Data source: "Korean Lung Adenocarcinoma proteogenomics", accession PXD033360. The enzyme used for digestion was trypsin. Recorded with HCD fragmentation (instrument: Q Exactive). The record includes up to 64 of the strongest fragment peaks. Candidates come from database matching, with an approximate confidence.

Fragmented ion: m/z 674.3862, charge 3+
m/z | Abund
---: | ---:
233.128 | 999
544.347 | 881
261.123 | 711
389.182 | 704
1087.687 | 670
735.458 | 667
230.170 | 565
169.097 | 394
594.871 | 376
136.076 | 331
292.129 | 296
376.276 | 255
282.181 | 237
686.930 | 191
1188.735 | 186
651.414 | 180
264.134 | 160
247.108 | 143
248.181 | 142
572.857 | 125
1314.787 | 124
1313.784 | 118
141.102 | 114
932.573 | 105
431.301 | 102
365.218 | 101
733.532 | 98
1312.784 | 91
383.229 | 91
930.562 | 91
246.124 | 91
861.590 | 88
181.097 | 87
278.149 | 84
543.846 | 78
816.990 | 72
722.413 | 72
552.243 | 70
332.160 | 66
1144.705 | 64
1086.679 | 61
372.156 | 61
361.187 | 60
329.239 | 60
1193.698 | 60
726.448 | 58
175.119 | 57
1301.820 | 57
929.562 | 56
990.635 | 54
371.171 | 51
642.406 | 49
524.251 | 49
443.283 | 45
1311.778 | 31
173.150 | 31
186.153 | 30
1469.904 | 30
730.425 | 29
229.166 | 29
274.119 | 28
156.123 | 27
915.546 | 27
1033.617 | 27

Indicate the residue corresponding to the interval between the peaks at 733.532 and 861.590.
Here the gap is 128.058, a match for glutamine (Q) with its residue mass of 128.059.

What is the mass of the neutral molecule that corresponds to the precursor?
2020.137 Da [(m/z − 1.00728) × 3].

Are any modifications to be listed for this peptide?
Yes, the peptide carries a TMT 6/10/11-plex tag on K12 and a TMT 6/10/11-plex tag on K13.

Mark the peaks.
233.13,a2
544.35,y5^2
261.12,b2
389.18,b3
1087.69,y5
735.46,y9^2
230.17,whole tag
169.10,PA internal
594.87,y6^2
136.08,Y immonium
292.13,YQ internal
376.28,y1
282.18,PAL internal
686.93,y8^2
1188.74,y6
651.41,y7^2
264.13,YQ-CO internal
141.10,PA-CO internal
431.30,y3^2
733.53,y2
383.23,PALT internal
861.59,y3
816.99,y10^2
552.24,b4
332.16,YPA internal
372.16,b3-NH3
361.19,a3
726.45,y9-H2O^2
1301.82,y7
990.64,y4
371.17,b3-H2O
642.41,y7-H2O^2
524.25,a4
1469.90,y9

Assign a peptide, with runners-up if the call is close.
{"PYQYPALTPEQK[+229.1629]K[+229.1629]": "99%"}

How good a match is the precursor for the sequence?
The expected m/z is 674.3872, making the error -1.6 ppm.